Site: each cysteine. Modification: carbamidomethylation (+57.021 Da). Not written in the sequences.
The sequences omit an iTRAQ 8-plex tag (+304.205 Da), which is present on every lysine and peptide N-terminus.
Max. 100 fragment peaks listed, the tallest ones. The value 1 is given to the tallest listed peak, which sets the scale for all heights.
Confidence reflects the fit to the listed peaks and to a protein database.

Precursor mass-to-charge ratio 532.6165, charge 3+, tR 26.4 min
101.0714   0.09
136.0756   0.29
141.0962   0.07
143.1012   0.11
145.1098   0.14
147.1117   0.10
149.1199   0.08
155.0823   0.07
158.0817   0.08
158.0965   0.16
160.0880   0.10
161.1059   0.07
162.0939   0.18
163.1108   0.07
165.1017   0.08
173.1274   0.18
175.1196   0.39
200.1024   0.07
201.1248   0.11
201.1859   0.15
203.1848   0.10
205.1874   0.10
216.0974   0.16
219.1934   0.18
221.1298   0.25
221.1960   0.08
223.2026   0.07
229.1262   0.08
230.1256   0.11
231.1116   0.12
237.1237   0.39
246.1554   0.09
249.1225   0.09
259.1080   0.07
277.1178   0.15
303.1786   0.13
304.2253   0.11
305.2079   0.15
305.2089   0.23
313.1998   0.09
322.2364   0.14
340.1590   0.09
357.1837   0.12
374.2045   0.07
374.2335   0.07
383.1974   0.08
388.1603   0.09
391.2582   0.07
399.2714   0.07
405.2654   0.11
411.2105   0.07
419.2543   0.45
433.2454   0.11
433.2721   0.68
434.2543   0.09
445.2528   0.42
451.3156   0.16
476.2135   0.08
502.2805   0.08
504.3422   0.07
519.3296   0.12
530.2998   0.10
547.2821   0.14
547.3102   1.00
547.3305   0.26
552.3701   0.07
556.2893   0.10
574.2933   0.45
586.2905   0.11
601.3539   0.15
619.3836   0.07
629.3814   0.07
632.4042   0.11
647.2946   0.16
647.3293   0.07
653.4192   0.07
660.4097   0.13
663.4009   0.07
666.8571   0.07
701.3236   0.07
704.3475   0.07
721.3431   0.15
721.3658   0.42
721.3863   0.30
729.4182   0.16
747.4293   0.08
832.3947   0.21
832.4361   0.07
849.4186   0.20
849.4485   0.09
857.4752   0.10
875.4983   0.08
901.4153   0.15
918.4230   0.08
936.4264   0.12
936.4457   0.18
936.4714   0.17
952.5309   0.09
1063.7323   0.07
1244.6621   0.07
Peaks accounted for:
y1 175.12
y2 246.16
y4 445.25
y5 574.29
y6 721.37
y7 849.42
y8 936.45
b1 433.27
b2 547.31
b3 660.41
b4 747.43
b5 875.50
y2-NH3 229.13
y3-NH3 357.18
y5-H2O 556.29
y6-NH3 704.35
y7-NH3 832.39
b4-H2O 729.42
b5-H2O 857.48
a2 519.33
a3 632.40
int. QFEA 476.21
imm(Q) 101.07
Match: QNLSQFEAQAR, very strong, 99%
Monoisotopic mass: 1594.8370 Da
Precursor error: -5.9 ppm
Matched intensity: 36%
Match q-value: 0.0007
Source protein: RRM domain-containing protein (CPSF7, A0ABI8AC57)
Protein's organism: Felis catus
Observed mass: 1594.828 Da

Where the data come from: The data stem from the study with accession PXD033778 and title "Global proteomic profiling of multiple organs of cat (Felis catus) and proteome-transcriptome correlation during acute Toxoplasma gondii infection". The sample was prepared from Felis catus. Protein cleavage by trypsin. Measurements were performed with TripleTOF 5600 as the instrument.